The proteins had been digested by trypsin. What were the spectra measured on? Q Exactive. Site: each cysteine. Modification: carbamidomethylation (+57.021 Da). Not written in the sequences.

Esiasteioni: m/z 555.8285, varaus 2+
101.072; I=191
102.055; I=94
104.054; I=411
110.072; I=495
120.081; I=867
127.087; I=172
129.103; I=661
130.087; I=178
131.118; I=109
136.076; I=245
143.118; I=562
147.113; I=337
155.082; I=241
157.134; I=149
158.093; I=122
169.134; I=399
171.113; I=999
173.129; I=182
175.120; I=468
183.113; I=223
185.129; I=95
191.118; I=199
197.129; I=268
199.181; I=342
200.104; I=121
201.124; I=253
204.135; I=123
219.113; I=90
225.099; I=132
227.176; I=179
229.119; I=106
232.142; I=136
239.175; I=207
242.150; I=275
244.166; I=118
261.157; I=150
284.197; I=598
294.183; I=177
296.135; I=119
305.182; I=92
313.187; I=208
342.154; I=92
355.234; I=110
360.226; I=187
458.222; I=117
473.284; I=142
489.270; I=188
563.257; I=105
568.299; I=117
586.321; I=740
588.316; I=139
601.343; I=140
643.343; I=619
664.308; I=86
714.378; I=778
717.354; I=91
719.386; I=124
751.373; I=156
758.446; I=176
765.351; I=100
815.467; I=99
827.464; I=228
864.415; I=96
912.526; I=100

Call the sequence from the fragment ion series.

Precursor m/z = 555.8285, charge = 2+, neutral mass = 1109.642 Da.

y ladder (C-terminus first), start = water + proton (19.018):
y1 147.113: +128.095 = K
y2 204.135: +57.022 = G
y3 305.182: +101.047 = T
y5 489.270: +184.088 = possibly P + S
y6 586.321: +97.051 = P
y7 643.343: +57.022 = G
y8 714.378: +71.035 = A
y9 827.464: +113.086 = L/I
Subtracting the last y ion from MH+: 283.19 = unidentified residues

b fragments, read from the N-terminus, starting with one proton (1.007):
b2 171.113: +170.106 = possibly A + V, or G + L/I
b3 284.197: +113.084 = L/I

These steps get as far as [170.106 Da]LLAGP[184.088 Da]TGK, leaving the gaps open. Read L as L or I.

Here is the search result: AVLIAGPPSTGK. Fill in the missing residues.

- AV: calculated 170.106, observed 170.106
- PS: calculated 184.085, observed 184.088
Whole peptide: calculated 1109.644 Da, measured 1109.642.

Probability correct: 99%
Fragment matches:
y1 +K: 147.113
y2 +G: 204.135
y3 +T: 305.182
y5 +PS: 489.270
y6 +P: 586.321
y7 +G: 643.343
y8 +A: 714.378
y9 +I: 827.464
b2 +AV: 171.113
b3 +L: 284.197
y1-H2O: 129.103
y1-NH3: 130.087
a2: 143.118
int IAG: 242.150
int LIAG: 355.234